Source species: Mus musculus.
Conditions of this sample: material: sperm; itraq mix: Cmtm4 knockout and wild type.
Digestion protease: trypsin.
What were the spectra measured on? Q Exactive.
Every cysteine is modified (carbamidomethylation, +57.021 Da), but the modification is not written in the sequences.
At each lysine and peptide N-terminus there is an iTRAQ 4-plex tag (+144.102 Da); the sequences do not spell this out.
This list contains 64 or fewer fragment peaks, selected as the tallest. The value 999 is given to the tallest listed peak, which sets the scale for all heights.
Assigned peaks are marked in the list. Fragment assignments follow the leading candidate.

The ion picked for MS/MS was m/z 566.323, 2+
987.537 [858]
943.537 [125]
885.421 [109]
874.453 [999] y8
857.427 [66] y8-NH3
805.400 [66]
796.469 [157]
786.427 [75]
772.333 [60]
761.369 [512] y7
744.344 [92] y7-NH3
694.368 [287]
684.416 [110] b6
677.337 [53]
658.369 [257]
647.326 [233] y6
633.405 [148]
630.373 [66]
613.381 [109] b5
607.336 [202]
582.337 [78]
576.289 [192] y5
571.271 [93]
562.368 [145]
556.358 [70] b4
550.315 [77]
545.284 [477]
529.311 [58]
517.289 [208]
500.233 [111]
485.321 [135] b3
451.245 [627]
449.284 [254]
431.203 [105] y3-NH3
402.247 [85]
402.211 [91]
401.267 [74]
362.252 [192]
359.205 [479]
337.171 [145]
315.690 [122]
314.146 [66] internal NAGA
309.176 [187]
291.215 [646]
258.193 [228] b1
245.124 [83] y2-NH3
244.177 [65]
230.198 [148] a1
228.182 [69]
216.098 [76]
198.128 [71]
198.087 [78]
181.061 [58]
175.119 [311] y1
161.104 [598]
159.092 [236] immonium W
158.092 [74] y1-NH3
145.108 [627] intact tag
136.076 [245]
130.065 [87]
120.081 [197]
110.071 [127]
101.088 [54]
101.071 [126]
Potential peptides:
1) ILNAGAWSR [high]
Mods: only the fixed ones; Molecular formula: C48[13C]3H82N15[15N]O13; Calculated monoisotopic mass: 1130.6318 Da; Matched intensity: 34%; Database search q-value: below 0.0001